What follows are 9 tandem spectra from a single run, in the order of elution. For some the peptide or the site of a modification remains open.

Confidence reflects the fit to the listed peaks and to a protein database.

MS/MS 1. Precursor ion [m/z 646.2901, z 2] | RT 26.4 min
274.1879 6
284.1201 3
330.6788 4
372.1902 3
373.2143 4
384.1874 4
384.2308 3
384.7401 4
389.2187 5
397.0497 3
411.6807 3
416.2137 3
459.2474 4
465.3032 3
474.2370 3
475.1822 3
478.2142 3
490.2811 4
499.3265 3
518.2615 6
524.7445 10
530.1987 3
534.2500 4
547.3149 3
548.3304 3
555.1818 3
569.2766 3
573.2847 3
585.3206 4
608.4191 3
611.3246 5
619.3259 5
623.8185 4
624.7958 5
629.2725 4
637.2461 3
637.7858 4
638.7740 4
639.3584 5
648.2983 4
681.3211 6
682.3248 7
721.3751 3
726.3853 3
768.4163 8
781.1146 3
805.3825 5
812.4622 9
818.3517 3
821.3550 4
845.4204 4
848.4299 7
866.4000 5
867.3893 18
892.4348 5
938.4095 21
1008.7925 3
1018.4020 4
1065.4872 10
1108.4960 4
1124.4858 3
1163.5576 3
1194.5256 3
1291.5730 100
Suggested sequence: PADC[Carbamidomethyl]QTMVDVR (0.80)
Fragment ions: 1291.5730 (precursor), 848.4299 (y7), 274.1879 (y2), 389.2187 (y3), 619.3259 (y5), 637.7858 (precursor-NH3 2+), 1018.4020 (b9), 555.1818 (b5-NH3), 284.1201 (b3), 372.1902 (y3-NH3), 1194.5256 (y10)

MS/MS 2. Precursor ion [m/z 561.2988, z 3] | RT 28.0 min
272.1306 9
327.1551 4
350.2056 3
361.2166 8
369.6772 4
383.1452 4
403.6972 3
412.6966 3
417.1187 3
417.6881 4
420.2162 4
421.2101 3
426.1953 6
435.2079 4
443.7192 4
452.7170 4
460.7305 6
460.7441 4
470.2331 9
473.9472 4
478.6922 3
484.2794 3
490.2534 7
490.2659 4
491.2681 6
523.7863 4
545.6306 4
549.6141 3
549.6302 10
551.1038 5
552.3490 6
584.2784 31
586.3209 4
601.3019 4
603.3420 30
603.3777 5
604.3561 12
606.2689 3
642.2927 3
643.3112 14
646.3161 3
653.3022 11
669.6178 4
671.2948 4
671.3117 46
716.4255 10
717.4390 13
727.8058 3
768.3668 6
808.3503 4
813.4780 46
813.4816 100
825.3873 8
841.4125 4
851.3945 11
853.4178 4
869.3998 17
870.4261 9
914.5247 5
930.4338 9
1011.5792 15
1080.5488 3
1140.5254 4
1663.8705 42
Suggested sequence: RDPTNSPTPLIQ[Deamidated]VSR (0.99)
Modified residues: deamidation on Q12; Theoretical neutral mass: 1680.8795 Da; Mass error: -2.9 ppm; Cleavages seen: 10 of 14; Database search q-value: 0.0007
Fragment ions: 813.4816 (y7), 671.3117 (b6), 584.2784 (b5), 603.3420 (y5), 869.3998 (b8), 1011.5792 (y9), 643.3112 (a6), 653.3022 (b6-H2O), 851.3945 (b8-H2O), 716.4255 (y6), 470.2331 (b4), 272.1306 (b2), 361.2166 (y3), 768.3668 (b7), 914.5247 (y8), 327.1551 (b6-H2O 2+), 435.2079 (b8 2+), 841.4125 (a8), 490.2659 (y4), 586.3209 (y5-NH3), 350.2056 (y6-NH3 2+)

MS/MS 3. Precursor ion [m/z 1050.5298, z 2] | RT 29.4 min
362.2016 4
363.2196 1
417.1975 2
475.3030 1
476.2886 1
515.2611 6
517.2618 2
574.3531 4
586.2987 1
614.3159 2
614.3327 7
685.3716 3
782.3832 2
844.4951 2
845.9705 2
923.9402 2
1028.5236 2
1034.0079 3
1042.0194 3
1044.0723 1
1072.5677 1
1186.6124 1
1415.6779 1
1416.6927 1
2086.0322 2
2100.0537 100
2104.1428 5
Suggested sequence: VGVC[Carbamidomethyl]VVANDNNNGNVVISGAK (0.90)
Modified residues: carbamidomethylation on C4; Theoretical neutral mass: 2099.0430 Da; Mass error: +1.0 ppm; Cleavages seen: 8 of 20; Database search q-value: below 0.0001
Fragment ions: 2100.0537 (precursor), 614.3327 (b6), 515.2611 (b5), 574.3531 (y6), 362.2016 (y4), 1042.0194 (precursor-NH3 2+), 685.3716 (b7), 844.4951 (y9), 782.3832 (b8-NH3), 1186.6124 (y12), 1416.6927 (y14 iso1), 1415.6779 (y14), 1072.5677 (y11)

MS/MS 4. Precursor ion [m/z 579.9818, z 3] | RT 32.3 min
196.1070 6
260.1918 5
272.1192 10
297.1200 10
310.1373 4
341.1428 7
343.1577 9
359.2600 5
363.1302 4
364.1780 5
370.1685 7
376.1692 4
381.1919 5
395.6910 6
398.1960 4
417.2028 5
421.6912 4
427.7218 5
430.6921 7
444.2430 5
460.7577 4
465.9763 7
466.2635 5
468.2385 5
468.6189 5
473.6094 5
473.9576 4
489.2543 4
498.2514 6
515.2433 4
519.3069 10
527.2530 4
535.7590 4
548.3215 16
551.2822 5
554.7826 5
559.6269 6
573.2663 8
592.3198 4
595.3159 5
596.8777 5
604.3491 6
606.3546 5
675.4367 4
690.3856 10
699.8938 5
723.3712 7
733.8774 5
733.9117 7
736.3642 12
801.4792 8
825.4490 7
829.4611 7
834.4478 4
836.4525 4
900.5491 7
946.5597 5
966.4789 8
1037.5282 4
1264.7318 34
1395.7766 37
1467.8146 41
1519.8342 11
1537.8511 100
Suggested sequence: AQ[Deamidated]AAMGIGHVQTAAAVLK (0.95)
Modified residues: deamidation on Q2; Theoretical neutral mass: 1736.9243 Da; Mass error: -0.4 ppm; Cleavages seen: 9 of 17; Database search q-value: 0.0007
Fragment ions: 1537.8511 (y16), 1395.7766 (y14), 1264.7318 (y13), 1519.8342 (y16-H2O), 519.3069 (y10 2+), 272.1192 (b3), 343.1577 (b4), 801.4792 (y8), 825.4490 (y17-NH3 2+), 900.5491 (y9), 733.9117 (y15 2+), 359.2600 (y3), 260.1918 (y2)

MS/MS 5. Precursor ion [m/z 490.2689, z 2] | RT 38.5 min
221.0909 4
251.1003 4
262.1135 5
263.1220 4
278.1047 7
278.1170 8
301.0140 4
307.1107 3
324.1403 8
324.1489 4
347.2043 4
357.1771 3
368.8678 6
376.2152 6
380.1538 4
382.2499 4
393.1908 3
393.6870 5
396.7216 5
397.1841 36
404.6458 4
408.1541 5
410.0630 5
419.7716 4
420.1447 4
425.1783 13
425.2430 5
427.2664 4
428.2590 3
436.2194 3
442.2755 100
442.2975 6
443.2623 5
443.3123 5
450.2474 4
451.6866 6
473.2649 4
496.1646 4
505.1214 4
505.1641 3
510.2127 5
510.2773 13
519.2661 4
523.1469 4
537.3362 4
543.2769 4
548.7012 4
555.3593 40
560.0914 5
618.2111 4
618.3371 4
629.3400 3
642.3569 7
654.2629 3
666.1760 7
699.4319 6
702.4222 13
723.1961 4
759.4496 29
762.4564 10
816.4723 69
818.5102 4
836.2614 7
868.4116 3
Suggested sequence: YGGFLPGIR (0.99)
Modified residues: none; Theoretical neutral mass: 978.5287 Da; Mass error: -5.6 ppm; Cleavages seen: 5 of 8; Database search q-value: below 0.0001
Fragment ions: 442.2755 (y4), 816.4723 (y8), 555.3593 (y5), 397.1841 (a4), 759.4496 (y7), 702.4222 (y6), 425.1783 (b4), 278.1170 (b3), 425.2430 (y4-NH3), 221.0909 (b2)

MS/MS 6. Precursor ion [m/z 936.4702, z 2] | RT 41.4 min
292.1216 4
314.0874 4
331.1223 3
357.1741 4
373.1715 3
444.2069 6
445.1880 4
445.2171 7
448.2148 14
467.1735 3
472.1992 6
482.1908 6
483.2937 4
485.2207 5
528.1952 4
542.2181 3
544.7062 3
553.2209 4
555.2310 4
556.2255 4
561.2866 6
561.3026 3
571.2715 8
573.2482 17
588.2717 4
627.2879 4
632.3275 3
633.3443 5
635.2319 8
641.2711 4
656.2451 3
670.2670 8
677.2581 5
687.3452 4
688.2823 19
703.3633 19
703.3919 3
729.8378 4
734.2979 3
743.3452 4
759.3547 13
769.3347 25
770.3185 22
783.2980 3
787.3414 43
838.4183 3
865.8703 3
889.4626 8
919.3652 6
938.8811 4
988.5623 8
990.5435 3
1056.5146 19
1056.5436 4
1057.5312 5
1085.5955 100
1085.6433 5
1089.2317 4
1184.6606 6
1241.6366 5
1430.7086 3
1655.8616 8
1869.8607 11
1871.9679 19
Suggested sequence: SENLQ[Deamidated]DVPVSVAAISGER (0.95)
Modified residues: deamidation on Q5; Theoretical neutral mass: 1870.9272 Da; Mass error: -0.7 ppm; Cleavages seen: 11 of 17; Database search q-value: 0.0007
Fragment ions: 1085.5955 (y11), 787.3414 (b7), 769.3347 (b7-H2O), 770.3185 (b7-NH3), 688.2823 (b6), 703.3633 (y7), 573.2482 (b5), 448.2148 (y4), 889.4626 (y9), 670.2670 (b6-H2O), 1655.8616 (y16), 472.1992 (int. NLQ[Deamidated]D), 1184.6606 (y12), 444.2069 (b4), 555.2310 (b5-H2O), 556.2255 (b5-NH3), 357.1741 (int. ENL), 561.3026 (y5), 331.1223 (b3), 632.3275 (y6)

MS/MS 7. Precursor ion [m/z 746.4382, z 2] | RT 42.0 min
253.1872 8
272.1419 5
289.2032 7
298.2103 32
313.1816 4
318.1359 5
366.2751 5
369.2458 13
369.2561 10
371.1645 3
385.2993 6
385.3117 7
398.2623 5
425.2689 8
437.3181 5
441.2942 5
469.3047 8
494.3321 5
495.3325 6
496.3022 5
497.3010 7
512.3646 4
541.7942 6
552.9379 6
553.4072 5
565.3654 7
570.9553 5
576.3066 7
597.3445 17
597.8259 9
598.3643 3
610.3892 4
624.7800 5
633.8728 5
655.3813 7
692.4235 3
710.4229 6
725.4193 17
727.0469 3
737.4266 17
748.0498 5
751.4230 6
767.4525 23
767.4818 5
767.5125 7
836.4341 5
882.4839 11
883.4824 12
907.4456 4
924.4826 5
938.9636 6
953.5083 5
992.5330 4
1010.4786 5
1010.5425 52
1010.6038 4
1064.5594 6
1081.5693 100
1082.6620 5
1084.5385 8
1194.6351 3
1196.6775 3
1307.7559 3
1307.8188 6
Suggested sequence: LALIAGADGITAHLR (0.99)
Modified residues: none; Theoretical neutral mass: 1490.8569 Da; Mass error: +3.3 ppm; Cleavages seen: 11 of 14; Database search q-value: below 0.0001
Fragment ions: 1081.5693 (y11), 1010.5425 (y10), 298.2103 (b3), 767.4525 (y7), 737.4266 (precursor-H2O 2+), 597.3445 (y5), 725.4193 (b8), 369.2458 (int. ALIA), 883.4824 (y8 iso1), 882.4839 (y8), 597.8259 (y12 2+), 425.2689 (y3), 1064.5594 (y11-NH3), 710.4229 (y6), 953.5083 (y9), 496.3022 (y4), 992.5330 (y10-H2O), 610.3892 (b7), 692.4235 (y6-H2O), 1194.6351 (y12), 1307.7559 (y13)

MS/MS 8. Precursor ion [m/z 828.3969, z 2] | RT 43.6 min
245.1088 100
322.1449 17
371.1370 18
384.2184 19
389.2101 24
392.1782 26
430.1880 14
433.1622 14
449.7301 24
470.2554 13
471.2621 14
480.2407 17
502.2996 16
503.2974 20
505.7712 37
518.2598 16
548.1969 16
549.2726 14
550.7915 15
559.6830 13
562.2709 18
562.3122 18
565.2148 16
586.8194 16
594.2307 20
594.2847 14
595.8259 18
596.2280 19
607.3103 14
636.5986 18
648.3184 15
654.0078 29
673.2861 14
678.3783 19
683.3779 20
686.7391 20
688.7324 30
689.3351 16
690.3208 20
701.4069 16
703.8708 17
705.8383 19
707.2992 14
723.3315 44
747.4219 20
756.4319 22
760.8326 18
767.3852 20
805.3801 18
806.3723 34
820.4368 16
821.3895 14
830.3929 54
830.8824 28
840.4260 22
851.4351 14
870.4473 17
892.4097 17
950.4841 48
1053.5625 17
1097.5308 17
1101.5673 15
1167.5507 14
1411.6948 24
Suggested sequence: AGADDYLVKPYAFPE (0.65)
Fragment ions: 245.1088 (y2), 950.4841 (y8), 723.3315 (y6), 392.1782 (y3), 1411.6948 (b13), 805.3801 (b8), 851.4351 (y7)

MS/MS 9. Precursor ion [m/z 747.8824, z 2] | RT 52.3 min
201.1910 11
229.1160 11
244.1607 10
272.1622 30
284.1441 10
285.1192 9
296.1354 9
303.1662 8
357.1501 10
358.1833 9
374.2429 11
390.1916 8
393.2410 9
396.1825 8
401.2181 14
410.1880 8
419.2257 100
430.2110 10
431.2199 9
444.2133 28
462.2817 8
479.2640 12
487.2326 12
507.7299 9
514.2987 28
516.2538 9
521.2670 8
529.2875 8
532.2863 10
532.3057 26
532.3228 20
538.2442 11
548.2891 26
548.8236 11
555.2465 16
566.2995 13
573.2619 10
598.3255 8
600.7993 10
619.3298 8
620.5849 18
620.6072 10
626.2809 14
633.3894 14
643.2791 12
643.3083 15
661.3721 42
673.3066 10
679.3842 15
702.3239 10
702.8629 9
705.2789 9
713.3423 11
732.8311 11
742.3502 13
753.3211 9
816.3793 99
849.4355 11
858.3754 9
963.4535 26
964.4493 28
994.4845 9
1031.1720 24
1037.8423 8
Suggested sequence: SIAFIFPGQGSQSVG (0.80)
Fragment ions: 419.2257 (b4), 816.3793 (y9), 661.3721 (b6-H2O), 272.1622 (b3), 964.4493 (y10 iso1), 514.2987 (b5-H2O), 963.4535 (y10), 532.3057 (b5), 555.2465 (int. PGQGSQ), 679.3842 (b6), 401.2181 (b4-H2O), 479.2640 (int. AFIF), 244.1607 (a3), 390.1916 (y4)

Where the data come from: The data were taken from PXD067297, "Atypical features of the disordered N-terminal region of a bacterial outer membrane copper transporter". Organism(s): Caulobacter vibrioides NA1000. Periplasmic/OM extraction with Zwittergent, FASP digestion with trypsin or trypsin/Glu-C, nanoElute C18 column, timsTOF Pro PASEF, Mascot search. Conditions of this sample: strain: NA1000; medium: PYE. Proteolytic enzyme: trypsin. The spectra were recorded on timsTOF Pro.